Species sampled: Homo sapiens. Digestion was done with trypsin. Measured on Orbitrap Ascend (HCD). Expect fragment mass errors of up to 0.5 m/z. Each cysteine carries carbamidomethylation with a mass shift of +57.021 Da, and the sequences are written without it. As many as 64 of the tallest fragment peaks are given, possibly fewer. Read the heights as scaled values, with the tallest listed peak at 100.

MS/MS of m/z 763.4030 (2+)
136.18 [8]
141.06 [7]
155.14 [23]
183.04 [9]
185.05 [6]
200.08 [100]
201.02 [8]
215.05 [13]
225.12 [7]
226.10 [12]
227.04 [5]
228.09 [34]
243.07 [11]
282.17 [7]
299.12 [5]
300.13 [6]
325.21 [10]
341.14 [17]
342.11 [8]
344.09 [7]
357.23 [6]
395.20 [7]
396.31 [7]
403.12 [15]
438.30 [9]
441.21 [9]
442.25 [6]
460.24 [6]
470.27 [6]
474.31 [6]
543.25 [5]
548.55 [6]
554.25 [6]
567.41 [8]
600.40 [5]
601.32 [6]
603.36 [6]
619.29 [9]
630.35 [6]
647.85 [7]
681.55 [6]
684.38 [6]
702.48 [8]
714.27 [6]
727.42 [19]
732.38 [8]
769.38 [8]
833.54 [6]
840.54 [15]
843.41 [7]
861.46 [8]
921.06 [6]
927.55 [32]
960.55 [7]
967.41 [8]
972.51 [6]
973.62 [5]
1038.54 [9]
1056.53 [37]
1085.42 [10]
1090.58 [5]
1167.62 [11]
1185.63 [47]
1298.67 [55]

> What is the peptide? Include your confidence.
NILEESLCELVAK[+8.0142]
Match confidence: 99%

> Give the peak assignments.
* 155.14 = y1+
* 226.10 = y2+
* 325.21 = y3+
* 438.30 = y4+
* 567.41 = y5+
* 727.42 = y6+
* 840.54 = y7+
* 927.55 = y8+
* 1056.53 = y9+
* 1185.63 = y10+
* 1298.67 = y11+
* 228.09 = b2+
* 341.14 = b3+
* 470.27 = b4+
* 1038.54 = y9-H2O+
* 1167.62 = y10-H2O+
* 200.08 = a2+

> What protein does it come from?
DNA-dependent protein kinase catalytic subunit (PRKDC, P78527), residues 2335 to 2347.

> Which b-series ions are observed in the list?
b2, b3 and b4.

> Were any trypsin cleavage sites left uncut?
The peptide contains none.